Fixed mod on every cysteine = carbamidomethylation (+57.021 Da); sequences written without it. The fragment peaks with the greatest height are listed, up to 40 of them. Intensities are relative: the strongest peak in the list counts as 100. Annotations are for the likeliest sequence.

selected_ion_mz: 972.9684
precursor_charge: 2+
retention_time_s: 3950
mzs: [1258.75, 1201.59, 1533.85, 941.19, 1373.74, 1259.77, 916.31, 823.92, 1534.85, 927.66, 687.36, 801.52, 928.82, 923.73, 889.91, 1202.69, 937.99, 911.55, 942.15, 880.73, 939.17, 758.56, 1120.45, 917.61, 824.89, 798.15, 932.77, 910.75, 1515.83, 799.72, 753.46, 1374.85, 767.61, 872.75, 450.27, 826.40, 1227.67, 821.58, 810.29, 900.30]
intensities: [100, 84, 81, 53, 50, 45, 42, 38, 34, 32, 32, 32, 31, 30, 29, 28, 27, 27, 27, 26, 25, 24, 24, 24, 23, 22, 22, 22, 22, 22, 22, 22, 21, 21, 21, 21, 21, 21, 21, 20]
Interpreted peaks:
ion	m/z
b6 or y7	687.36
y15-H2O^2	758.56
y15^2	767.61
y8	801.52
y16^2	823.92
y17^2	880.73
b9-NH3	911.55
y9	916.31
y12	1201.59
y12 isotope	1202.69
y13	1258.75
y13 isotope	1259.77
y14	1373.74
y14 isotope	1374.85
y15-H2O	1515.83
y15	1533.85
y15 isotope	1534.85
Possible identities: {"GQLICDGPSTDNGELALGK": "99%"}
Chemical formula: C80H133N23O31S; Calculated monoisotopic mass: 1943.9259 Da; Share of listed intensity explained: 55%; Cleavages seen: 8 of 18; Protein: DNA-directed RNA polymerase subunit beta (rpoB, Q5ZZS1); Observed mass: 1943.922 Da

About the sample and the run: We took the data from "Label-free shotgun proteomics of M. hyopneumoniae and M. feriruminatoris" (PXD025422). The study covers Mesomycoplasma hyopneumoniae 232 and Mycoplasma feriruminatoris. Conditions of this sample: strain: 232; material: cells; medium: Hayflick medium without glucose with 0.5% sodium pyruvate; time: 48 h growth. Proteins were subjected to digestion with trypsin. MS/MS on LTQ Orbitrap Velos, fragmentation by CID. Fragment masses are of low resolution, good to about 0.5 m/z.